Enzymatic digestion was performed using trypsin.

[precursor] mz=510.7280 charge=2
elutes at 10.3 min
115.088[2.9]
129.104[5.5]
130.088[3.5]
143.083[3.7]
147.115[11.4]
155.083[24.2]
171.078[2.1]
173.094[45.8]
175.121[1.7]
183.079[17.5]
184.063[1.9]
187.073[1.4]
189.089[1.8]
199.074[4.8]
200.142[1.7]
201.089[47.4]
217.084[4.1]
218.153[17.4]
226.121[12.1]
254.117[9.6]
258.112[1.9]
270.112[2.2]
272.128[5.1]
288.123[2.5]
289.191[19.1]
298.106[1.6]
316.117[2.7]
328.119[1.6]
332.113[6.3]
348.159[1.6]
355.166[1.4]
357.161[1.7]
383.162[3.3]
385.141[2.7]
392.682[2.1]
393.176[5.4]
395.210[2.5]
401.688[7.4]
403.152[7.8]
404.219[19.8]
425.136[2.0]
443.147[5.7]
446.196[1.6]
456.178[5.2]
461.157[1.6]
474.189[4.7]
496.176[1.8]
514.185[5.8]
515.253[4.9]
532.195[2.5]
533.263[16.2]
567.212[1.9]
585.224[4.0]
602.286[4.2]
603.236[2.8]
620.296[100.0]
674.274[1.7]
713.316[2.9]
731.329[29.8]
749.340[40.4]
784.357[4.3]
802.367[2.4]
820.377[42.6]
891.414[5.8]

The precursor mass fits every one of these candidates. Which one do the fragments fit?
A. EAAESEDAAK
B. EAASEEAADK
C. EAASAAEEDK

A, sequence EAAESEDAAK. Matched b and y ions stand at 11 for A, 8 for B and 6 for C.

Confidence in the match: 0.99
Fragment matches: 115.088: int(AA-28), 129.104: y1-18, 130.088: y1-17, 143.083: int(AA), 147.115: y1, 173.094: a2, 183.079: b2-18, 187.073: int(DA), 189.089: int(ES-28), 199.074: int(ES-18), 200.142: y2-18, 201.089: b2, 217.084: int(ES), 218.153: y2, 254.117: b3-18, 258.112: int(DAA), 270.112: int(AES-18), 272.128: b3, 288.123: int(AES), 289.191: y3, 298.106: int(EDA-18), 316.117: int(EDA), 332.113: int(SED), 383.162: b4-18, 401.688: y8-18(2+), 403.152: int(SEDA), 404.219: y4, 461.157: int(ESED), 515.253: y5-18, 533.263: y5, 602.286: y6-18, 620.296: y6, 731.329: y7-18, 749.340: y7, 802.367: y8-18, 820.377: y8, 891.414: y9